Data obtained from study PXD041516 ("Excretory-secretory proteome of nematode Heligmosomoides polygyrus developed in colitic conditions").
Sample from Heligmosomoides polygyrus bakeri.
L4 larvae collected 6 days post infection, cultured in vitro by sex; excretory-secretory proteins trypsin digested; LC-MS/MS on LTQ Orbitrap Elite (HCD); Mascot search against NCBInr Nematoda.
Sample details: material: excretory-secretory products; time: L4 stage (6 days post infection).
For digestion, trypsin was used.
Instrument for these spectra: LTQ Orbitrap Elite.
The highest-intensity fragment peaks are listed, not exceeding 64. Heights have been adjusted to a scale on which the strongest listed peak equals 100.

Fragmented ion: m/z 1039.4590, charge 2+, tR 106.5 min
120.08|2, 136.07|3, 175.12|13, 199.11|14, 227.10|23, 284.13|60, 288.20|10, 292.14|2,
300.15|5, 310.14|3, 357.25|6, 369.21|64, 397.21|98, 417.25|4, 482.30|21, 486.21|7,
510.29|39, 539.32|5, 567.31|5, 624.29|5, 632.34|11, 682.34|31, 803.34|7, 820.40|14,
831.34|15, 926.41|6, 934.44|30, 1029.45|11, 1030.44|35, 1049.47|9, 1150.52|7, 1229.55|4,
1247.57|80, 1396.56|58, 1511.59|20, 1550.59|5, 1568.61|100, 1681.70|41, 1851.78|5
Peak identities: 1568.61 y14, 397.21 b4, 1247.57 y11, 369.21 a4, 284.13 b3, 1396.56 y12, 1681.70 y15, 510.29 b5, 1030.44 p-18^2+, 682.34 b7, 934.44 y8, 227.10 b2, 482.30 a5, 1511.59 y13, 831.34 b8, 820.40 y7, 199.11 a2, 175.12 y1, 632.34 y5, 288.20 y2, 1049.47 y9, 1150.52 y10, 803.34 a8, 926.41 y17^2+, 300.15 int EGI, 1851.78 y17, 539.32 a6, 1550.59 y14-18, 624.29 y11^2+, 567.31 b6, 1229.55 y11-18, 417.25 y3
Putative peptide: PEGIIGDC[Methylthio]PTDNGMTNEIR
ID confidence: high, 90%
Modifications: methylthio (MMTS) blocking on C8; Matched intensity: 96%; Cleavages seen: 15 of 18; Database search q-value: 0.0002; Source protein: Venom allergen/ancylostoma secreted protein-like 3 isoform 1 (G4XWX0); Protein positions: 243-261; Organism: Heligmosomoides polygyrus; Observed mass: 2076.903 Da; Residues the ladder does not order: P1-E2, G13-M14, T15-N16